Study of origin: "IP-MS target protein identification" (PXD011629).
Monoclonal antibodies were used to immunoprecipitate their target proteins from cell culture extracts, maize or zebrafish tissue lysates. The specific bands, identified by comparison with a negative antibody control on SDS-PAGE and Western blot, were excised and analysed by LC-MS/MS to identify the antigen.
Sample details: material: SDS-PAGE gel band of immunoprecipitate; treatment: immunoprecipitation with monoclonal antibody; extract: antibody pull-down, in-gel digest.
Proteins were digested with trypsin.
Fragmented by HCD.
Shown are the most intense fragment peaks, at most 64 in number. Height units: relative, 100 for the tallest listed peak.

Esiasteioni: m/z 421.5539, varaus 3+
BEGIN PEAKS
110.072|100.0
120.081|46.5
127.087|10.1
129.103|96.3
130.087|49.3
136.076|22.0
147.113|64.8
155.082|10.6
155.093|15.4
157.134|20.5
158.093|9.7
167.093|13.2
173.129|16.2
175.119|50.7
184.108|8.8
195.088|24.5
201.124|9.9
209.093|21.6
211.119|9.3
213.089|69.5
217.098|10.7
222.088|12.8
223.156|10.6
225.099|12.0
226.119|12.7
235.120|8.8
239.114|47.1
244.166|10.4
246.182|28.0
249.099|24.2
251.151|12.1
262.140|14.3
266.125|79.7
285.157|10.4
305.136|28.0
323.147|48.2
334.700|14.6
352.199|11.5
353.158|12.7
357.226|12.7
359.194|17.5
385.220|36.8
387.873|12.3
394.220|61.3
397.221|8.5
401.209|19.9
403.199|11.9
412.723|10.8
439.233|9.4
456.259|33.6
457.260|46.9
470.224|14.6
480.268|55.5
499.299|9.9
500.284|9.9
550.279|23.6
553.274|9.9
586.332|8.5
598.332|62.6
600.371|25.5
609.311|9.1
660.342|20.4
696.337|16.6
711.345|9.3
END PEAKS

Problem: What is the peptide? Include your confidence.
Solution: THLSLSHQPDK
Match confidence: 0.99

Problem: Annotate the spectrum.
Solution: 110.072 -> imm H; 129.103 -> y_1-H2O; 130.087 -> y_1-NH3; 147.113 -> y_1; 211.119 -> a_2; 239.114 -> b_2; 262.140 -> y_2; 352.199 -> b_3; 353.158 -> int SHQ; 359.194 -> y_3; 387.873 -> y_10^3; 439.233 -> b_4; 470.224 -> y_4-NH3; 711.345 -> y_6